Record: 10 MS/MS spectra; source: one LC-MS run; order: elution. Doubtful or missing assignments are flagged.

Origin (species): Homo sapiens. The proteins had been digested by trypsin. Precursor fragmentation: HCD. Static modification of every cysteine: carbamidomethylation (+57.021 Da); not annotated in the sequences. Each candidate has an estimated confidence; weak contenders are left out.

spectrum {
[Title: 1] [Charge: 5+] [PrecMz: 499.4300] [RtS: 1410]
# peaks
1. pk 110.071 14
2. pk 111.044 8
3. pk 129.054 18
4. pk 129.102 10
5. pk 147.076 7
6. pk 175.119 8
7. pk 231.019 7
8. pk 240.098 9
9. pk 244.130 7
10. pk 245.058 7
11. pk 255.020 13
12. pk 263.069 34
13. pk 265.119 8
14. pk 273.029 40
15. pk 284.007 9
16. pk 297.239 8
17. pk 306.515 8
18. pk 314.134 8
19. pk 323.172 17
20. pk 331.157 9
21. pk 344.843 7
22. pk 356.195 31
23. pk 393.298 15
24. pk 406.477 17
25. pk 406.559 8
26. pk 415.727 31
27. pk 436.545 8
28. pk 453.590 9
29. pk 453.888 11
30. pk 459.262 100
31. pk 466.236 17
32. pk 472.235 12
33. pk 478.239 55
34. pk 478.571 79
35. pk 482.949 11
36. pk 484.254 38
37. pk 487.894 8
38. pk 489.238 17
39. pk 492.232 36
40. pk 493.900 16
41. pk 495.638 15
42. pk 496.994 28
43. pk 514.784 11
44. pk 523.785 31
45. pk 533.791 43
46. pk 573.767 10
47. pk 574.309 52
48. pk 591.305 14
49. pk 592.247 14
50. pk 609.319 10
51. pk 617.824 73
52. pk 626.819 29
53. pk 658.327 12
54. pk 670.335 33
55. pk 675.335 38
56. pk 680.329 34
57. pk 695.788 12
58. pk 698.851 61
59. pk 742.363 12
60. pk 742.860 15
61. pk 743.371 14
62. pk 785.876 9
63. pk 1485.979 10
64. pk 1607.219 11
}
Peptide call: Q[+0.9840]QQHSPESSSGSADVHSVSERPR [tentative, 50%]; else QQQ[+0.9840]HSPESSSGSADVHSVSERPR [speculative, 15%]; else QQ[+0.9840]QHSPESSSGSADVHSVSERPR [speculative, 15%]
The doubt is over which residue is modified.
Protein: Probable E3 ubiquitin-protein ligase HERC1 (HERC1, Q15751)
Position in protein: 129-151
Protein's organism: Homo sapiens
Precursor neutral mass: 2492.114 Da
Assignments (first sequence):
110.07,immonium H
175.12,y1
240.10,b2-H2O
314.13,int. SPE
323.17,y8^3
356.20,y9^3
415.73,y7^2
466.24,y13^3
484.25,y8^2
533.79,y9^2
591.31,y10^2
592.25,b5-H2O
617.82,y11-H2O^2
626.82,y11^2
670.34,y12^2
698.85,y13^2
742.36,y14^2
742.86,y14^2+i
785.88,y15^2

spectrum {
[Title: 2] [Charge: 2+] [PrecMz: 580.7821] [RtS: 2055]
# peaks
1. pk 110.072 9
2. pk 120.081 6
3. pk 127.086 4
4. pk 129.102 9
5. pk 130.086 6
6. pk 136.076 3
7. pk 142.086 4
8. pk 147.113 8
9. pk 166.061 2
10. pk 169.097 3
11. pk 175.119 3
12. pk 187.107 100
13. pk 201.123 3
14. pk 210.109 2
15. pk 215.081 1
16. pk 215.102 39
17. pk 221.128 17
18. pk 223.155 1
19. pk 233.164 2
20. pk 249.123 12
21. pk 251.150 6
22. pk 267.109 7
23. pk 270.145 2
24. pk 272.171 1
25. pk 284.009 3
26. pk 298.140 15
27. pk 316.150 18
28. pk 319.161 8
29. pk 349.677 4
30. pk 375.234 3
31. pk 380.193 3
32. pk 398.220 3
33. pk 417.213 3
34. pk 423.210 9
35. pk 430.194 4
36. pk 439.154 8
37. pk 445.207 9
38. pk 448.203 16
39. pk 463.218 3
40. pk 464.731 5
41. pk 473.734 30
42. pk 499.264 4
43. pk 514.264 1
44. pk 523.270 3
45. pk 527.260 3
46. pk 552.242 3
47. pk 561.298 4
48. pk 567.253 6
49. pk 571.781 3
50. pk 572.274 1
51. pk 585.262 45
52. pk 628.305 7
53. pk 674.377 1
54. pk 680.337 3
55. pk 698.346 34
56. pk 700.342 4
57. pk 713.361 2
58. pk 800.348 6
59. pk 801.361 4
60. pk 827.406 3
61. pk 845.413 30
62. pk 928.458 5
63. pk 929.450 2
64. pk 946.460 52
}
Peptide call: DVTFIHEGN[+0.9840]K [firm, 99%]
Explained intensity: 89%
Protein: Rap guanine nucleotide exchange factor 5 (RAPGEF5, Q92565)
Position in protein: 503-512
Protein's organism: Homo sapiens
Precursor neutral mass: 1159.550 Da
Assignments:
110.07,immonium H
120.08,immonium F
129.10,y1-H2O
130.09,y1-NH3
147.11,y1
187.11,a2
201.12,int. VT
215.10,b2
221.13,int. TF-CO
223.16,int. IH-CO
249.12,int. TF
251.15,int. IH
267.11,int. HE
298.14,b3-H2O
316.15,b3
319.16,y3
349.68,y6^2
380.19,int. IHE
398.22,int. FIH
423.21,y7^2
430.19,y4-H2O
439.15,int. HEGN[+0.9840]
445.21,b4-H2O
448.20,y4
463.22,b4
464.73,y8-H2O^2
473.73,y8^2
499.26,int. TFIH
514.26,y9-H2O^2
523.27,y9^2
527.26,int. FIHE
567.25,y5-H2O
571.78,precursor-H2O^2
572.27,precursor-NH3^2
585.26,y5
680.34,y6-H2O
698.35,y6
713.36,b6
827.41,y7-H2O
845.41,y7
928.46,y8-H2O
946.46,y8

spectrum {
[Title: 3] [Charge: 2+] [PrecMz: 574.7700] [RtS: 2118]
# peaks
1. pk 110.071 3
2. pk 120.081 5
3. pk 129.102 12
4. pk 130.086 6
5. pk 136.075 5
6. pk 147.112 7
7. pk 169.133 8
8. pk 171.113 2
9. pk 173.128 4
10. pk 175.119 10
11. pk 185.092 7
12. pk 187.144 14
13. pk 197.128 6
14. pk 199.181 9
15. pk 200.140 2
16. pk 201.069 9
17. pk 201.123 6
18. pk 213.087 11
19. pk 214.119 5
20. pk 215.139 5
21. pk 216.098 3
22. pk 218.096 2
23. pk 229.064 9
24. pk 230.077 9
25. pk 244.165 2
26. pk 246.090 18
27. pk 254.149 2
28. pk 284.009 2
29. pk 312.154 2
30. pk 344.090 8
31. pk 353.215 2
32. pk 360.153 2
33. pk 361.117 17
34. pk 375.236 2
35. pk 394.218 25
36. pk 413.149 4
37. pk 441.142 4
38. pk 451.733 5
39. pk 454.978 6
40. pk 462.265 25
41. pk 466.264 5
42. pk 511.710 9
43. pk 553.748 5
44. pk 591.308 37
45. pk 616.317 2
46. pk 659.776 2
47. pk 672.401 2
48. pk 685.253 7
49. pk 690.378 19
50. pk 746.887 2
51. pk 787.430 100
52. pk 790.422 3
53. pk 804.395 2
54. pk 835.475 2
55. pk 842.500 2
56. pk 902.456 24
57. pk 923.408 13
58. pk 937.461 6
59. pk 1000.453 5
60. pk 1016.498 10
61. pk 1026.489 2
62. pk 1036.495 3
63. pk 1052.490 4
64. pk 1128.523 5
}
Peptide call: MNDPVESSLR selected as M+1 [good, 90%]
Explained intensity: 66%
Protein: Ankyrin-3 (ANK3, Q12955)
Position in protein: 1320-1329
Protein's organism: Homo sapiens
Precursor neutral mass: 1147.525 Da (M+1 peak)
Assignments:
169.13,int. PV-CO
173.13,int. SL-CO
175.12,y1
185.09,int. DP-CO
197.13,int. PV
201.12,int. SL
213.09,int. DP
218.10,a2
229.06,b2-NH3
230.08,int. ND
246.09,b2
312.15,int. DPV
344.09,b3-NH3
361.12,b3
375.24,y3
394.22,y7^2
441.14,b4-NH3
451.73,y8^2
462.27,y4
591.31,y5
690.38,y6
787.43,y7
902.46,y8
1016.50,y9

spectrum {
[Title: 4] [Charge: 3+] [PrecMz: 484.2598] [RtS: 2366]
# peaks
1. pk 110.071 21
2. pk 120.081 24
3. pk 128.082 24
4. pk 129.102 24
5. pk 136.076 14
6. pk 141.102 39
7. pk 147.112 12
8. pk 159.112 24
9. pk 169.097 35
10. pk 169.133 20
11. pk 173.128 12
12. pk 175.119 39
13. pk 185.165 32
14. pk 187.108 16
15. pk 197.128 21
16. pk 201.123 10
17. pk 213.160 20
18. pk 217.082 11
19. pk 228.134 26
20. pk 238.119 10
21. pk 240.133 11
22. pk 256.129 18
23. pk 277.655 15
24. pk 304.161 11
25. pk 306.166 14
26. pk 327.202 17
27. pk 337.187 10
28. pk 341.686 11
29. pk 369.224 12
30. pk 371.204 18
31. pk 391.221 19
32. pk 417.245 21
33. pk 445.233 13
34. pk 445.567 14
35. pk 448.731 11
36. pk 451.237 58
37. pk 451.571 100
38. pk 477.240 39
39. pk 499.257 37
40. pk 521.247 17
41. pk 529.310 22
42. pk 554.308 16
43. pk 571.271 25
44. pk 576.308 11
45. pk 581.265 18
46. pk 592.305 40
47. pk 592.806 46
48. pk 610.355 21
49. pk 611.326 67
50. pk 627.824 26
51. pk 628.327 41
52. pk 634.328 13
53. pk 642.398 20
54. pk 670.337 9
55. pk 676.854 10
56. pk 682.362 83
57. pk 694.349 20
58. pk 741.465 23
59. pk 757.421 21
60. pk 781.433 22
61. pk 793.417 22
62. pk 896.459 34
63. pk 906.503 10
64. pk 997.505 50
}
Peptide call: VPASVTDVAGHLQ[+0.9840]R [firm, 99%]
Explained intensity: 50%
Protein: Volume-regulated anion channel subunit LRRC8E (LRRC8E, Q6NSJ5)
Position in protein: 549-562
Protein's organism: Homo sapiens
Precursor neutral mass: 1449.758 Da
Assignments:
110.07,immonium H
169.13,a2
175.12,y1
197.13,b2
228.13,int. VAG
238.12,int. PAS-H2O
256.13,int. PAS
277.66,y4^2
304.16,y2
306.17,y5^2
337.19,b4-H2O
341.69,y6^2
391.22,y7^2
417.25,y3
448.73,y8^2
451.24,y13^3
499.26,y9^2
554.31,y4
571.27,int. PASVTD
592.31,y11^2
592.81,y11^2+i
611.33,y5
627.82,y12^2
670.34,b7
682.36,y6
781.43,y7
896.46,y8
997.51,y9

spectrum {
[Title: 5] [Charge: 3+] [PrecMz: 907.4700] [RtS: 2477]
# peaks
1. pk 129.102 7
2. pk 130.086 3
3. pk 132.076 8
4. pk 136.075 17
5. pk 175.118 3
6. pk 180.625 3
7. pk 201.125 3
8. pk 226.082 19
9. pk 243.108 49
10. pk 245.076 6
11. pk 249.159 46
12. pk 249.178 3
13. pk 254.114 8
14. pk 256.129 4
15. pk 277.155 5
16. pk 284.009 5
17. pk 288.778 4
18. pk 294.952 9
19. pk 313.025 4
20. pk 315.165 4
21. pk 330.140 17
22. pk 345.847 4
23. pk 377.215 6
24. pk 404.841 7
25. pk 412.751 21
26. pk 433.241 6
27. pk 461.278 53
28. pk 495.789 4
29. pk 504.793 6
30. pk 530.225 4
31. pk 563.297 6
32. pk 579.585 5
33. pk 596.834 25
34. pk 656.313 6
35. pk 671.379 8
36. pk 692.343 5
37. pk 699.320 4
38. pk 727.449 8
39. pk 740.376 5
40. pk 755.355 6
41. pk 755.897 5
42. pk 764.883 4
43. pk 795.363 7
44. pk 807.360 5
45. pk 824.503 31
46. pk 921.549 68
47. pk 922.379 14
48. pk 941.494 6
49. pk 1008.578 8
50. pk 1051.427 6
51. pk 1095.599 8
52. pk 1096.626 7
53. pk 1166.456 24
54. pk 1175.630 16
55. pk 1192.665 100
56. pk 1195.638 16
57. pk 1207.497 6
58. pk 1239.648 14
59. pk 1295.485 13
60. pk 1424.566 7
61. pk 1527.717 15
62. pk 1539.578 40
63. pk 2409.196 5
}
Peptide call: NQSPTEAEKPASSSLPSSPPPQLLTR selected as M+1 [good, 90%]
Explained intensity: 57%
Protein: Nuclear pore complex protein Nup88 (NUP88, Q99567)
Position in protein: 33-58
Protein's organism: Homo sapiens
Precursor neutral mass: 2719.388 Da (M+1 peak)
Assignments:
175.12,y1
226.08,b2-NH3
243.11,b2
256.13,int. PAS
330.14,b3
412.75,y7^2
461.28,y8^2
495.79,y9-H2O^2
504.79,y9^2
596.83,y11^2
699.32,b14-NH3^2
727.45,y6
755.36,b15-H2O^2
824.50,y7
921.55,y8
1008.58,y9
1095.60,y10
1175.63,y11-NH3
1192.67,y11
1195.64,y23^2
1527.72,b15

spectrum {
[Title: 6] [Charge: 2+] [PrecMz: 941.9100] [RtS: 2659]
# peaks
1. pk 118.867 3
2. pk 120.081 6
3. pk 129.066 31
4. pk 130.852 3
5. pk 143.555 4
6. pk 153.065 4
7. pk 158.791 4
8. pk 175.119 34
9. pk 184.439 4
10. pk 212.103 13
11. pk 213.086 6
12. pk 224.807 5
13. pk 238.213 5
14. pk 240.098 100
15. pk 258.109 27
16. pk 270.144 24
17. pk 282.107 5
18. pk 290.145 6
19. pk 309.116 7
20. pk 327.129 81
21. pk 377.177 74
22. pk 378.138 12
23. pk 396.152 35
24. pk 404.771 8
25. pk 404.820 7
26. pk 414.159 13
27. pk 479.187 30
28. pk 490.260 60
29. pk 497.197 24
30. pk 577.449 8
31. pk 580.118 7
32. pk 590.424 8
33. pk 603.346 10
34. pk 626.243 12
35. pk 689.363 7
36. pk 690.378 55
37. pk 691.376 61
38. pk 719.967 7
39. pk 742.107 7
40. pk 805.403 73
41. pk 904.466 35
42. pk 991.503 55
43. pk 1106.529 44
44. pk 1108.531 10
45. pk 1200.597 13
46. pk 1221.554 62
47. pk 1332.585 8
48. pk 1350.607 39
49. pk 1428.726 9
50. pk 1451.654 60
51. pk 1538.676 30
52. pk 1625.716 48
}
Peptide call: [+42.0106]-SQSSTEDDSVDSLLSDR [firm, 99%]
Explained intensity: 70%
Protein: Rap guanine nucleotide exchange factor 5 (RAPGEF5, Q92565)
Position in protein: 53-69
Protein's organism: Homo sapiens
Precursor neutral mass: 1881.805 Da
Assignments:
175.12,y1
240.10,b2-H2O
258.11,b2
290.15,y2
327.13,b3-H2O
377.18,y3
414.16,b4-H2O
490.26,y4
603.35,y5
690.38,y6
805.40,y7
904.47,y8
991.50,y9
1106.53,y10
1221.55,y11
1332.59,y12-H2O
1350.61,y12
1451.65,y13
1538.68,y14
1625.72,y15

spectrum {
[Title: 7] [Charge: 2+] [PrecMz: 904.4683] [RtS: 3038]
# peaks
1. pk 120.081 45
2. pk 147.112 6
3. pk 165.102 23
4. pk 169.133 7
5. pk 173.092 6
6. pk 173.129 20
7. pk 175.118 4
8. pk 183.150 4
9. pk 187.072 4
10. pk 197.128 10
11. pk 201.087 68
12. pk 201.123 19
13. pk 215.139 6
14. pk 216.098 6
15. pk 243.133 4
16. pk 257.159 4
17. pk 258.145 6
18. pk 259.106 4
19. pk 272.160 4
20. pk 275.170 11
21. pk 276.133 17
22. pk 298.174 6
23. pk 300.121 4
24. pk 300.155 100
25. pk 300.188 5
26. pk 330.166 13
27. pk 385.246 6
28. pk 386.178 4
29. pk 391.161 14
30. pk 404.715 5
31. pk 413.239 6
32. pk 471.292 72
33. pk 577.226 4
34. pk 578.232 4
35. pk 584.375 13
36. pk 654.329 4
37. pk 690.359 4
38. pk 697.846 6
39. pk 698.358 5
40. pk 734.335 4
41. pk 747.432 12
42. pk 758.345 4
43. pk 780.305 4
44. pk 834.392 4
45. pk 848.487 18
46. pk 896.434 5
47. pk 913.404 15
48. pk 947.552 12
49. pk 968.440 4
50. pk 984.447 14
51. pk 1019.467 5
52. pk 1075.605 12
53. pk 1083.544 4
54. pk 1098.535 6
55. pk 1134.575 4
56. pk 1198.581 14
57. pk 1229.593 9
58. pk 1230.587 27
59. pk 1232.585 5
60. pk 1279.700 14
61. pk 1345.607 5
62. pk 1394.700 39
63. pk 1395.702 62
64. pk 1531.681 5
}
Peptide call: AEVIPVTLAMENTYQK selected as M+1 [fair, 75%]
Precursor neutral mass: 1806.922 Da (M+1 peak)
Assignments:
147.11,y1
173.09,a2
201.09,b2
257.16,y2-H2O
258.15,y2-NH3
272.16,a3
275.17,y2
298.17,int. PVT
300.16,b3
385.25,a4
413.24,b4
697.85,y12^2
913.40,y7
984.45,y8
1198.58,y10
1394.70,y12
1395.70,y12+i

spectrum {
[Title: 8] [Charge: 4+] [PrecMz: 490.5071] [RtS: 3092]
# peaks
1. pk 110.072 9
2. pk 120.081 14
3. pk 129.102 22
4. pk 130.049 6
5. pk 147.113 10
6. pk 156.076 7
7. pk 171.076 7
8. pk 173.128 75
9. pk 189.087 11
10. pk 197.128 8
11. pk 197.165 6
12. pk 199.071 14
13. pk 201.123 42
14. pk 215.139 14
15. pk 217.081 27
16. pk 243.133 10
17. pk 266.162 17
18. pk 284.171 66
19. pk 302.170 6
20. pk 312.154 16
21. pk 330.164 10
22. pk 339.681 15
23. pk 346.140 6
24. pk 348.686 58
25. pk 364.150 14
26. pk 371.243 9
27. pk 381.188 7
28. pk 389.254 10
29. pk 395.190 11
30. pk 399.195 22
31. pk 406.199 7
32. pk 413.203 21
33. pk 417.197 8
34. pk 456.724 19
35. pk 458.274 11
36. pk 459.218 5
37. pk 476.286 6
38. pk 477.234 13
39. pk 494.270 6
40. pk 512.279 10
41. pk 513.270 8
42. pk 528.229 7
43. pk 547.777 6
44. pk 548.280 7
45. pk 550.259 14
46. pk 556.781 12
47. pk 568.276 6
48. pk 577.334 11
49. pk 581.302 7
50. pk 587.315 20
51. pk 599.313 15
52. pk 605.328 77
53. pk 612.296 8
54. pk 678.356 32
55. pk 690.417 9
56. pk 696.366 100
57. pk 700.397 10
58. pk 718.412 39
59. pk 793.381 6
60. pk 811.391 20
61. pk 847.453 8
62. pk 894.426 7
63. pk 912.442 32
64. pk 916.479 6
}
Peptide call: KLFSELESLTDPSLN[+0.9840]HK [firm, 99%]
Explained intensity: 95%
Protein: Rap guanine nucleotide exchange factor 5 (RAPGEF5, Q92565)
Position in protein: 464-480
Protein's organism: Homo sapiens
Precursor neutral mass: 1957.999 Da
Assignments:
110.07,immonium H
120.08,immonium F
129.10,y1-H2O
147.11,y1
173.13,int. SL-CO
189.09,int. SE-CO
197.13,int. LT-H2O
199.07,int. SE-H2O
201.12,int. SL
215.14,int. LT
217.08,int. SE
243.13,int. EL
266.16,y2-H2O
284.17,y2
302.17,int. SLT
312.15,int. SEL-H2O
330.16,int. SEL
339.68,y6-H2O^2
346.14,int. FSE-H2O
348.69,y6^2
364.15,int. FSE
371.24,b3-H2O
381.19,y3-H2O
389.25,b3
399.20,y3
406.20,y7^2
413.20,int. DPSL
417.20,int. SLTD
456.72,y8^2
458.27,b4-H2O
476.29,b4
477.23,int. LFSE
494.27,y4-H2O
512.28,y4
513.27,y9^2
547.78,y10-H2O^2
548.28,y10-H2O^2+i
550.26,int. PSLN[+0.9840]H
556.78,y10^2
577.33,a5
581.30,y5-H2O
587.32,b5-H2O
599.31,y5
605.33,b5
612.30,y11-H2O^2
678.36,y6-H2O
690.42,a6
696.37,y6
700.40,b6-H2O
718.41,b6
793.38,y7-H2O
811.39,y7
847.45,b7
894.43,y8-H2O
912.44,y8
916.48,b8-H2O

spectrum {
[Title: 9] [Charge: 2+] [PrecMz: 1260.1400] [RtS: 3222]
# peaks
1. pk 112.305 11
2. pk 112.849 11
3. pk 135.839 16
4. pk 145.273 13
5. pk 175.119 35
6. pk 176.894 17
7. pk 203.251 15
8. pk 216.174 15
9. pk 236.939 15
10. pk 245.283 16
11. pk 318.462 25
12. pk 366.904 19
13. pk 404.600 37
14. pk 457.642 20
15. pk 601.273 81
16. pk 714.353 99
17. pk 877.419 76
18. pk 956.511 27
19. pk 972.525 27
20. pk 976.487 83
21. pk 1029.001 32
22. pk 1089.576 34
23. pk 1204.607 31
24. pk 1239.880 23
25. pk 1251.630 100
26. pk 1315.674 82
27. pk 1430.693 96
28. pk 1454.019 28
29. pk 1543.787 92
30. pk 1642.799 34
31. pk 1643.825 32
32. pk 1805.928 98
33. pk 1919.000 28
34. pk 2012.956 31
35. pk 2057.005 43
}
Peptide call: SYVNHLYVIDSQQALFELSHR [good, 90%]
Explained intensity: 67%
Protein: Rap guanine nucleotide exchange factor 5 (RAPGEF5, Q92565)
Position in protein: 555-575
Protein's organism: Homo sapiens
Precursor neutral mass: 2518.265 Da
Assignments:
175.12,y1
601.27,b5
714.35,b6
877.42,b7
972.53,y8
976.49,b8
1089.58,b9
1204.61,b10
1251.63,precursor-NH3^2
1315.67,y11
1430.69,y12
1543.79,y13
1805.93,y15
1919.00,y16

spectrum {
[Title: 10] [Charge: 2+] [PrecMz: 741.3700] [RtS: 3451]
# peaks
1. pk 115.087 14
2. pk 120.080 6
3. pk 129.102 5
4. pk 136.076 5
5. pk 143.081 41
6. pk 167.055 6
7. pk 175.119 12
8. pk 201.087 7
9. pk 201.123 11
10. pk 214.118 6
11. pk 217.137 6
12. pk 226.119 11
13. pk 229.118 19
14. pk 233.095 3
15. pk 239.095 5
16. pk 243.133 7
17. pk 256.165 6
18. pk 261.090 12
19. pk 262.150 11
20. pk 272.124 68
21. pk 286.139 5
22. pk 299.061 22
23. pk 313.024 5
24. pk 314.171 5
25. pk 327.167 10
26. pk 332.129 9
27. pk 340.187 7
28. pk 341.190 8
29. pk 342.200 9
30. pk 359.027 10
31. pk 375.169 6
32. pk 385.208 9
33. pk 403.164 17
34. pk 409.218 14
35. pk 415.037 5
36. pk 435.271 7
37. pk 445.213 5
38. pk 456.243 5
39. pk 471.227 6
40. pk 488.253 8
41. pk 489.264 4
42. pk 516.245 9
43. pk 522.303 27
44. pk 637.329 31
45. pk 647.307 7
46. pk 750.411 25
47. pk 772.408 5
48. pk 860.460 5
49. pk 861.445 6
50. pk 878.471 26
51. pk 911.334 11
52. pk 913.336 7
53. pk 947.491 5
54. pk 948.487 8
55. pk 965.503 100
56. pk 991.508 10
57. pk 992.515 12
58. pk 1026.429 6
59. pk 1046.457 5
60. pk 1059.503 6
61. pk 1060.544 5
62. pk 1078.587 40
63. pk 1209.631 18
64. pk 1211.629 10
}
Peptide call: AAEMLSQLDLFSR selected as M+1 [good, 90%]
Explained intensity: 70%
Protein: Immunoglobulin-binding protein 1 (IGBP1, P78318)
Position in protein: 52-64
Protein's organism: Homo sapiens
Precursor neutral mass: 1480.725 Da (M+1 peak)
Assignments:
115.09,a2
120.08,immonium F
143.08,b2
175.12,y1
201.09,int. AE
201.12,int. LS
229.12,int. LD
233.10,int. EM-CO
261.09,int. EM
262.15,y2
272.12,b3
332.13,int. AEM
342.20,int. LDL
375.17,a4
403.16,b4
409.22,y3
445.21,int. AEML
488.25,a5
516.25,b5
522.30,y4
637.33,y5
750.41,y6
860.46,y7-H2O
861.45,y7-NH3
878.47,y7
947.49,y8-H2O
948.49,y8-H2O+i
965.50,y8
1078.59,y9
1209.63,y10